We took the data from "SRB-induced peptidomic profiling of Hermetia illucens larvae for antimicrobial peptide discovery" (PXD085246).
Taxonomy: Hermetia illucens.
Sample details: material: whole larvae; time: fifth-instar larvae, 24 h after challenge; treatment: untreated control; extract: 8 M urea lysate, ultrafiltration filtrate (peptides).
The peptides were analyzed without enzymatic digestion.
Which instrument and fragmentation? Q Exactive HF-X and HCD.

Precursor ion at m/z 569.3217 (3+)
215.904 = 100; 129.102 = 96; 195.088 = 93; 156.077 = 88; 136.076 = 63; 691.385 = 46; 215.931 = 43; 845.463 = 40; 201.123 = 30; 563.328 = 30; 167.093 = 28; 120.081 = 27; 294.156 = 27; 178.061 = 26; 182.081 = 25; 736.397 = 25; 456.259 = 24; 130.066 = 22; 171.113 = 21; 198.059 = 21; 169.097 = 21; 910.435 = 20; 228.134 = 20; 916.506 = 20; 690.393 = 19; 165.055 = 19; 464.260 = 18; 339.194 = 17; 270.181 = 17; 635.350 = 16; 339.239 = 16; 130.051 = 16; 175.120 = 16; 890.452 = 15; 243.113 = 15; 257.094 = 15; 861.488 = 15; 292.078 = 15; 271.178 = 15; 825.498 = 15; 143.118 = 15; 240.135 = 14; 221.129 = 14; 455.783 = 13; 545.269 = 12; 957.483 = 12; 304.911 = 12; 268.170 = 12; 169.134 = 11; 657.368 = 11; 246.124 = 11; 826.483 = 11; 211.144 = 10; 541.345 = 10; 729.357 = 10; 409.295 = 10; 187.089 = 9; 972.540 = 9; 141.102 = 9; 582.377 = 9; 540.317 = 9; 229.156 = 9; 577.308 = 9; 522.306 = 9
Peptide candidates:
* GHVGLVQVAPAHGTLLH [very high, 99%]
Calculated mass: 1704.9424 Da
Explained intensity: 33%
Cleavages seen: 10 of 16
Source protein: Uncharacterized protein (HERILL_LOCUS4052, A0A7R8YPN0)
Residues: 21-37
Organism: Hermetia illucens
Assigned peaks:
156.08 y1+
167.09 a2+
195.09 b2+
240.14 internal-APA
270.18 internal-VGL
294.16 b3+
339.19 y6++
464.26 b5+
522.31 y5-H2O+
540.32 y5+
563.33 b6+
577.31 internal-PAHGTL
691.39 b7+
845.46 y8+
861.49 b9+
916.51 y9+